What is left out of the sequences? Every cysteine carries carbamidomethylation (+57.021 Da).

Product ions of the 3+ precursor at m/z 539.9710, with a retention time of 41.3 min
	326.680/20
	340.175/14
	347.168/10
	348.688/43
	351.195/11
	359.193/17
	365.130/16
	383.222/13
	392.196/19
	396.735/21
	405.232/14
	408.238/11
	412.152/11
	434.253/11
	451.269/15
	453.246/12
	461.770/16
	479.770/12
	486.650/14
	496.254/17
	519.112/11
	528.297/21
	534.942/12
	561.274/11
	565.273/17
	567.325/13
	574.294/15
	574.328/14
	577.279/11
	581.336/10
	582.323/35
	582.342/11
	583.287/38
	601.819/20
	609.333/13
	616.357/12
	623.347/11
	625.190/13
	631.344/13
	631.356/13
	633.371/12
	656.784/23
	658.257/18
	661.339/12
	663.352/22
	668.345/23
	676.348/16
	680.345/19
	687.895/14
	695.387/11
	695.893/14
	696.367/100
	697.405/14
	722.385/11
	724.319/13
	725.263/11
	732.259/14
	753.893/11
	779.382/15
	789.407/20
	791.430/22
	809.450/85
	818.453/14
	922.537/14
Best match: DLKPQNILLSHPDK [almost certain, 99%]
PTMs: none; Calculated mass: 1616.8886 Da; Explained intensity: 43%; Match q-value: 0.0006
Peak labels:
340.175,b6-NH3++
348.688,b6++
359.193,y3+
405.232,b7++
451.269,LLSH internal
453.246,PQNI internal
461.770,b8++
496.254,y4+
565.273,y5-H2O+
582.323,b5+
583.287,y5+
631.344,y11++
695.387,y12++
695.893,y12++ iso1
696.367,b6+
791.430,b7-H2O+
809.450,b7+
922.537,b8+

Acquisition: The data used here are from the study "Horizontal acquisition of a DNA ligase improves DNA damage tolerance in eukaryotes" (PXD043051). The biological material was derived from Adineta vaga. Sample details: material: whole animal soluble protein extract. Proteins were subjected to digestion with trypsin. MS used: timsTOF Pro.